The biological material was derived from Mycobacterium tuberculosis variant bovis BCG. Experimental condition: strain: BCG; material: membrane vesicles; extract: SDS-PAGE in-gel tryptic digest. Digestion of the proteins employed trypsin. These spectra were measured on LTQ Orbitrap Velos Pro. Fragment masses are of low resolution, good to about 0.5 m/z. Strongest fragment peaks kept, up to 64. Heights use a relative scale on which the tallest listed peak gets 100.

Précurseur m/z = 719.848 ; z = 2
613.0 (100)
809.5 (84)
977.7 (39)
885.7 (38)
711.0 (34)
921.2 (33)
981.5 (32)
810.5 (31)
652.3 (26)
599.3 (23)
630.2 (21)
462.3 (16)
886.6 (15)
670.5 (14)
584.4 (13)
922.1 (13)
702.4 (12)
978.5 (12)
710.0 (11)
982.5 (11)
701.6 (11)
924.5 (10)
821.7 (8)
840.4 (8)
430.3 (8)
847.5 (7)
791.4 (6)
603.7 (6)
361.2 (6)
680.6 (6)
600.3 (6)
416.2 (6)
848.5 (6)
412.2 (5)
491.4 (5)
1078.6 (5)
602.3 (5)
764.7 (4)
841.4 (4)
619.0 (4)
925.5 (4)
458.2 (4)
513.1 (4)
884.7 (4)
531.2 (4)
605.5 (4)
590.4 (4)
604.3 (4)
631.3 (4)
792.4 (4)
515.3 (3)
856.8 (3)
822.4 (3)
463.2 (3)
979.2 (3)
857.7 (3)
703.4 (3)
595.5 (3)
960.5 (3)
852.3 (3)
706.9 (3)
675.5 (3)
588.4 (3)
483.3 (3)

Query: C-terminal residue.
Arginine, symbol R.

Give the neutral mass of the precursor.
1437.681 Da = 2 × (m/z − 1.00728).

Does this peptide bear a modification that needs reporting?
Modifications to report: none.

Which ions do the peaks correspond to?
mz,ion
361.2,y2
430.3,a4
458.2,b4
462.3,y3
463.2,y3 M+1
515.3,b5
584.4,y9²⁺
599.3,y4
600.3,y4 M+1
602.3,a6
613.0,y10²⁺
630.2,b6
631.3,b6 M+1
670.5,y11²⁺
711.0,p-H2O²⁺
791.4,y6-H2O
809.5,y6
810.5,y6 M+1
822.4,b8-H2O
840.4,b8
841.4,b8 M+1
924.5,y7
925.5,y7 M+1
981.5,y8
982.5,y8 M+1
1078.6,b10

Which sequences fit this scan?
VDGWGDPIHTWR (high, 99%)

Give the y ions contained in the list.
y2, y3, y4, y6, y7, y8, y9, y10 and y11.